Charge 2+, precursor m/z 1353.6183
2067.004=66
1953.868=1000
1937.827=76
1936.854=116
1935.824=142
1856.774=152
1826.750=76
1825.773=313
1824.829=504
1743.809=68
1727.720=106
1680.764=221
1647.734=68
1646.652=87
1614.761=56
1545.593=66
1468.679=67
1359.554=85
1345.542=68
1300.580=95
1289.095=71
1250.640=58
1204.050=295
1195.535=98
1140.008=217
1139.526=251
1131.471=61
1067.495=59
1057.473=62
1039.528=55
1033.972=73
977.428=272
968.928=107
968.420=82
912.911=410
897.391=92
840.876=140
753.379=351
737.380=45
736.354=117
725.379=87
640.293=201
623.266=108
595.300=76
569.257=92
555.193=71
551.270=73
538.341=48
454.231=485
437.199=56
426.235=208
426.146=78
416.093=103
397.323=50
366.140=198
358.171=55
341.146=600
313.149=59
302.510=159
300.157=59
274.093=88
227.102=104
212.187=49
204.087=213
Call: DAIPENLPPLTADFAEDKDVC[Glutathione]K, 40%; or anything else, 60%
Observed mass: 2705.222 Da
Fragment ions: 555.193 y(2) | 897.391 y(5) | 1359.554 y(9) | 1545.593 y(11) | 1646.652 y(12) | 1856.774 y(14) | 1953.868 y(15) | 977.428 y(15)^2 | 1033.972 y(16)^2 | 1204.050 y(19)^2 | 300.157 b(3) | 640.293 b(6) | 753.379 b(7) | 1935.824 y(15)-18 | 1936.854 y(15)-17 | 968.420 y(15)-18^2 | 968.928 y(15)-17^2 | 1195.535 y(19)-17^2 | 623.266 b(6)-17 | 736.354 b(7)-17 | 725.379 a(7) | 341.146 int. PEN | 454.231 int. IPEN

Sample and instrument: Source organism: Homo sapiens. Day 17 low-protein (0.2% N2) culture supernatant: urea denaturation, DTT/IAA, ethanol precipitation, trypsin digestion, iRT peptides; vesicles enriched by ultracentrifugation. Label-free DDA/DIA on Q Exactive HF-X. Digestion of the proteins employed trypsin. Frag. method: HCD.